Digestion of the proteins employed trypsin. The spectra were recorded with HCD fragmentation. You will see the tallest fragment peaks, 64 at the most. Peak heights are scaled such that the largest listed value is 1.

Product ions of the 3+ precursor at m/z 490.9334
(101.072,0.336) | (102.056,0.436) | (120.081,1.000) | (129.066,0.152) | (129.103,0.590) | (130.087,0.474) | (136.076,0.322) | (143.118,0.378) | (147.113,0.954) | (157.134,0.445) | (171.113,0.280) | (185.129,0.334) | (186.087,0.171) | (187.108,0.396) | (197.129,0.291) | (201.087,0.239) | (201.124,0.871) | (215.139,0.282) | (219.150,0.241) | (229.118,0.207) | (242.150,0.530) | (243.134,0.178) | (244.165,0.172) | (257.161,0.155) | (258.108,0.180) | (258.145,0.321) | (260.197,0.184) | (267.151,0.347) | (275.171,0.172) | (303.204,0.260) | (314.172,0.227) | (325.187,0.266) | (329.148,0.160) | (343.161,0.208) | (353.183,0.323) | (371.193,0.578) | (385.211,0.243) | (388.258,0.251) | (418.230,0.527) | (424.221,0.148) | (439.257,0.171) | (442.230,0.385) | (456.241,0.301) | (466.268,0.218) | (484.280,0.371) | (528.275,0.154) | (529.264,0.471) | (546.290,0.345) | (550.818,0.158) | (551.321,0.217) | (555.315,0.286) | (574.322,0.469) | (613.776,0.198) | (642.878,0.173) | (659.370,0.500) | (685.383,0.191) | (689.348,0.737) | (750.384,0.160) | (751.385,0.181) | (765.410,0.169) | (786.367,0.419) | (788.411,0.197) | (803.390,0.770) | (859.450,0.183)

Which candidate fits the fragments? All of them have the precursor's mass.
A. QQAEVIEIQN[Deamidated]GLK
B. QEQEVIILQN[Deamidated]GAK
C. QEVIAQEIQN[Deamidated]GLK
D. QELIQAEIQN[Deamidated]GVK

Pick D, QELIQAEIQN[Deamidated]GVK. Matched b and y ion counts: 2 for A, 3 for B, 3 for C and 10 for D.

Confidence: 99%
Annotation:
y1 147.113
y3 303.204
y4 418.230
y5 546.290
y6 659.370
y7 788.411
y8 859.450
b2 258.108
b3 371.193
b4 484.280
y1-H2O 129.103
y1-NH3 130.087
y5-NH3 529.264
b3-H2O 353.183
b4-H2O 466.268
a1 101.072
int AEI 314.172
int QAE 329.148
int IQAE 442.230
immonium E 102.056
Likely also present: VAAIEALNDGELQK/3 at m/z 490.93, with b2 171.113, b3 242.150, y2 275.171, y3 388.258, b6 555.315, y5 574.322, y6 689.348, y7 803.390